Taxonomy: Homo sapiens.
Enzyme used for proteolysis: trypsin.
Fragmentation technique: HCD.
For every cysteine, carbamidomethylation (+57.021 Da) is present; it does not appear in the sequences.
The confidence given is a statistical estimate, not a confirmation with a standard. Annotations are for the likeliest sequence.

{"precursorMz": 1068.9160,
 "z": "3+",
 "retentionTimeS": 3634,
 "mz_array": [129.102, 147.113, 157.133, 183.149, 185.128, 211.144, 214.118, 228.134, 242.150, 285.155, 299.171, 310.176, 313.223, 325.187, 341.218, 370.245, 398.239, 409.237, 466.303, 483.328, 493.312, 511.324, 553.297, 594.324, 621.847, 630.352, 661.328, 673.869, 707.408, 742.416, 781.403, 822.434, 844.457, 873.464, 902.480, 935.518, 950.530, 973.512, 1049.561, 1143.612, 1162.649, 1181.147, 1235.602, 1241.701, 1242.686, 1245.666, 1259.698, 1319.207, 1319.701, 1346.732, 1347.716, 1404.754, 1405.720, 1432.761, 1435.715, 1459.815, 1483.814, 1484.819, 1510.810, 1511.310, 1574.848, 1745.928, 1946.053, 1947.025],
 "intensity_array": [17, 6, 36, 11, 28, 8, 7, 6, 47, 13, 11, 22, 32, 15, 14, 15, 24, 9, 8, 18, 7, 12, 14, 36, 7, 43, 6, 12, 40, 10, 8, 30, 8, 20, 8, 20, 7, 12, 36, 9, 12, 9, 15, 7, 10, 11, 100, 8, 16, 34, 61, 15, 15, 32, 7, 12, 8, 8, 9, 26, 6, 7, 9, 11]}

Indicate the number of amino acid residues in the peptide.
29 residues in total.

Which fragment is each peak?
129.102 is y1-18, 147.113 is y1, 157.133 is a2, 183.149 is internal PL-28, 185.128 is b2, 211.144 is internal PL, 214.118 is internal GVG, 228.134 is internal LN, 242.150 is b3, 285.155 is internal GQV, 299.171 is internal IGQ, 310.176 is y2, 313.223 is a4, 325.187 is internal PLN, 341.218 is b4, 370.245 is a5, 398.239 is b5, 483.328 is a6, 493.312 is b6-18, 511.324 is b6, 553.297 is internal PLNLD, 594.324 is y5, 630.352 is y11^2, 673.869 is y12^2, 707.408 is y6, 742.416 is b14^2, 822.434 is y7, 844.457 is b9, 873.464 is b16^2, 935.518 is y8, 1049.561 is y9, 1162.649 is y10, 1181.147 is y20^2, 1241.701 is b12, 1245.666 is y21^2, 1259.698 is y11, 1319.207 is y22^2, 1319.701 is y22^2 iso1, 1346.732 is y12, 1347.716 is y23^2, 1432.761 is y25^2, 1459.815 is y13, 1483.814 is b14, 1484.819 is b14 iso1, 1510.810 is y27^2, 1511.310 is y27^2 iso1, 1574.848 is y14, 1745.928 is b16, 1946.053 is b18, 1947.025 is y17-17

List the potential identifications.
AIGVGLGFELQRLEFDLSPLNLDIGQVYK [confident, 99%]